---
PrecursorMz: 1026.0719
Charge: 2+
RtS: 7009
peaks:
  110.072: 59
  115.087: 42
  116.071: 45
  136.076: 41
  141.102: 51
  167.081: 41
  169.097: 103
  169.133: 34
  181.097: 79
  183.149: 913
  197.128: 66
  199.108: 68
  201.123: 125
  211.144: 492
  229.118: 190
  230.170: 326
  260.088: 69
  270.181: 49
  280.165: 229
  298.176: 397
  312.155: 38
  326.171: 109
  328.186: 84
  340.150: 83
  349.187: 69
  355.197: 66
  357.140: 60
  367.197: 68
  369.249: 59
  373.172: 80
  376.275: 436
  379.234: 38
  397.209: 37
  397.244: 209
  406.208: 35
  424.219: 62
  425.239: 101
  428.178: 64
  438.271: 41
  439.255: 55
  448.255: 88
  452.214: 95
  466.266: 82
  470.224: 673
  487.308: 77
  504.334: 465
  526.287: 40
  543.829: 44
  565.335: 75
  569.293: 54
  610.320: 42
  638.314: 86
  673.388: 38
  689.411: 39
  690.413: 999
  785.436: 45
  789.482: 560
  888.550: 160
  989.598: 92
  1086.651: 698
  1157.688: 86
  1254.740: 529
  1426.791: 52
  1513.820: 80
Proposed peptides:
1. LDVPISGDPAPTVVWQK[TMT6plex] (confidence 99%)
Modifications: a TMT 6/10/11-plex tag on K17
Formula: C92[13C]4H152N21[15N]O27
Mass error: -0.5 ppm
Bond coverage: 14 of 16
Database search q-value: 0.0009
Protein match: Myosin-binding protein C, cardiac-type (Mybpc3, O70468)
Organism: Mus musculus
Order taken from the database: L1-D2, G7-D8
What each peak is: 376.28 y1 +K[TMT6plex] | 504.33 y2 +Q | 690.41 y3 +W | 789.48 y4 +V | 888.55 y5 +V | 989.60 y6 +T | 1086.65 y7 +P | 1157.69 y8 +A | 1254.74 y9 +P | 1426.79 y11 +GD | 1513.82 y12 +S | 229.12 b2 +LD | 328.19 b3 +V | 425.24 b4 +P | 487.31 y2-NH3 | 673.39 y3-NH3 | 201.12 a2 | 397.24 a4 | 141.10 internal-PA-CO | 169.10 internal-PA | 169.13 internal-VP-CO | 181.10 internal-PT-H2O | 183.15 internal-PI-CO | 197.13 internal-VP | 199.11 internal-PT | 211.14 internal-PI | 260.09 internal-SGD | 280.17 internal-PIS-H2O | 298.18 internal-PIS | 312.16 internal-DVP | 355.20 internal-PISG | 357.14 internal-SGDP | 367.20 internal-PAPT | 373.17 internal-ISGD | 466.27 internal-PAPTV | 470.22 internal-PISGD | 565.34 internal-PAPTVV | 230.17 whole tag

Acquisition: Organism: Mus musculus. Sample details: material: heart; mixed conditions: sexes and strains or genotypes in one TMT set; fraction: 3. Cleaved with trypsin. Acquired on Q Exactive HF with HCD.